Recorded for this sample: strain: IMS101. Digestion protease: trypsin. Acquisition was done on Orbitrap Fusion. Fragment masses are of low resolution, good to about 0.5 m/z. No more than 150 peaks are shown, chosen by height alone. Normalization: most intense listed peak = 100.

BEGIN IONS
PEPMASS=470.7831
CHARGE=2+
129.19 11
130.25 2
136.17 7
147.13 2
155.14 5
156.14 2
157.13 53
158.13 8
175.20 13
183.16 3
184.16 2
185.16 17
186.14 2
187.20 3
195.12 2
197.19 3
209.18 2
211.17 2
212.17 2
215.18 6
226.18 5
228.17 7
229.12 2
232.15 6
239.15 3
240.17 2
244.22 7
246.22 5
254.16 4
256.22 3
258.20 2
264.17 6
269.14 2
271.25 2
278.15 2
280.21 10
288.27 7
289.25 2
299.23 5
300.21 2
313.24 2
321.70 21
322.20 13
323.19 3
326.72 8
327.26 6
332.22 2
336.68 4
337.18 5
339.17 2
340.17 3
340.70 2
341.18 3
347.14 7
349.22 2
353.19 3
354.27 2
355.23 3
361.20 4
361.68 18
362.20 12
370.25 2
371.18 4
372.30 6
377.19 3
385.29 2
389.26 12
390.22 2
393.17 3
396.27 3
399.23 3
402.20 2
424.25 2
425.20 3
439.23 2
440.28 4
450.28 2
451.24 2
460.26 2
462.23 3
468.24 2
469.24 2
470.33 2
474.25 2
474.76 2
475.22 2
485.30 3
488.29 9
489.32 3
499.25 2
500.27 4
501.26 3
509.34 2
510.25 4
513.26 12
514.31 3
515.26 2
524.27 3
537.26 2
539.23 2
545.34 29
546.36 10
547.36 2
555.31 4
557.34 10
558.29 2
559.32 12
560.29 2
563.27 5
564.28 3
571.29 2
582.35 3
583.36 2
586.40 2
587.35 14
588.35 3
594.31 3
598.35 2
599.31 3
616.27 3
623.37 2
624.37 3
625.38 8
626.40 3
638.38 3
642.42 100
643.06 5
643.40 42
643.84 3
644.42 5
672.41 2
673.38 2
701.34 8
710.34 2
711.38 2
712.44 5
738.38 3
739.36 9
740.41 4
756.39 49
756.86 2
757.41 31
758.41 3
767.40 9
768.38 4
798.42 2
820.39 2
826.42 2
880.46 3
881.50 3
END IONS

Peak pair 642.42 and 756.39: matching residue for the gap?
The peaks are 113.97 apart, matching asparagine (N) with residue mass 114.04.

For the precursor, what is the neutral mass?
Take the m/z, subtract 1.00728, multiply what remains by 2, and you get 939.552 Da.

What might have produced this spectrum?
AINPGVTLR
Probability correct: 0.99
Close rivals: none in contention

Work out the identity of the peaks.
a2 or y1-H2O = 157.13, y1 = 175.20, b2 = 185.16, y2 = 288.27, b3 = 299.23, y6++ = 321.70, y3 = 389.26, y3 iso1 = 390.22, b4 = 396.27, y4 = 488.29, y4 iso1 = 489.32, y5 = 545.34, y5 iso1 = 546.36, y6-H2O = 624.37, y6 = 642.42, y7-NH3 = 739.36, y7-NH3 iso1 = 740.41, y7 = 756.39

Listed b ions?
b2, b3 and b4.